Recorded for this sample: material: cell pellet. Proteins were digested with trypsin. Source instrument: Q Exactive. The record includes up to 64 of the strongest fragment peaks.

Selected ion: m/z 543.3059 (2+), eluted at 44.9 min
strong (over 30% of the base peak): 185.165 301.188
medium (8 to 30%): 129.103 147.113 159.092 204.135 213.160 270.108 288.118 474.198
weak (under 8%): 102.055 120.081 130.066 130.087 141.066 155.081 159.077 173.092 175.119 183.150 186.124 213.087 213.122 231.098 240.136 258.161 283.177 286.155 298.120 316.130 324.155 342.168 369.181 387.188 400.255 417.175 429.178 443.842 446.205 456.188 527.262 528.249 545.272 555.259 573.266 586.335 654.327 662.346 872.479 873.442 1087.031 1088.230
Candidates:
- LVGTEWVPGK (0.70)
- IVGTEWVPGK (0.25)
The I/L forms fit the peaks equally well.
Measured neutral mass: 1084.597 Da
Peak identities (best match): 102.06 imm. E; 129.10 y(1)-H2O; 130.09 y(1)-NH3; 141.07 int GT-H2O; 147.11 y(1); 155.08 int PG; 159.08 int GT; 159.09 imm. W; 185.17 a(2); 186.12 y(2)-H2O; 204.14 y(2); 213.09 int TE-H2O; 213.16 b(2); 231.10 int TE; 258.16 int WV-CO; 270.11 int GTE-H2O; 283.18 y(3)-H2O; 286.16 int WV; 288.12 int GTE; 298.12 int EW-H2O; 301.19 y(3); 316.13 int EW; 387.19 int VGTE; 400.26 y(4); 417.18 int TEW; 474.20 int GTEW; 586.34 y(5); 873.44 y(8)